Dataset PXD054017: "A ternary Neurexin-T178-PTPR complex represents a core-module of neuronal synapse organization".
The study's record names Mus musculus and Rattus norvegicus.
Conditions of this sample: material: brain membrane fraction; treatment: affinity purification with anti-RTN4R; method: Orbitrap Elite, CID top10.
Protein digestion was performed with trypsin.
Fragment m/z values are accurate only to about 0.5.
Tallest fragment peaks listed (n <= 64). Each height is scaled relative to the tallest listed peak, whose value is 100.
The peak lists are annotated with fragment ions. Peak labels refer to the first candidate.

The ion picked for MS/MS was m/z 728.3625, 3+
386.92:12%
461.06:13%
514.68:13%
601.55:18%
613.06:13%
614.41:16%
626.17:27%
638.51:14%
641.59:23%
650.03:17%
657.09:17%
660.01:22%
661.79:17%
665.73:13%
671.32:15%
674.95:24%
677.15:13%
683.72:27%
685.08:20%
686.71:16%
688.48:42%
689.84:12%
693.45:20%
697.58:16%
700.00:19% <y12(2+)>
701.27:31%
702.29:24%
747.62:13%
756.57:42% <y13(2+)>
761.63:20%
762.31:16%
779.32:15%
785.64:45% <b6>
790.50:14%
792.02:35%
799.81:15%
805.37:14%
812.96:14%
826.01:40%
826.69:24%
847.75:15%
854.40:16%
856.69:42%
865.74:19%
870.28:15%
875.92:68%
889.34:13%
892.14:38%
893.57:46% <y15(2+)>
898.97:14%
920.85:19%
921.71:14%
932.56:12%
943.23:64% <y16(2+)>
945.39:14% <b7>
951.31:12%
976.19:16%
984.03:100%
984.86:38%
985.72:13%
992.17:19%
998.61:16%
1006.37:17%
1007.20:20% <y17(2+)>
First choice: [Carbamidomethyl]-LQVC[Carbamidomethyl]NLC[Carbamidomethyl]GFNPTPHLVEK
Confidence: 0.35
Runners-up: none found
Neutral mass: 2182.066 Da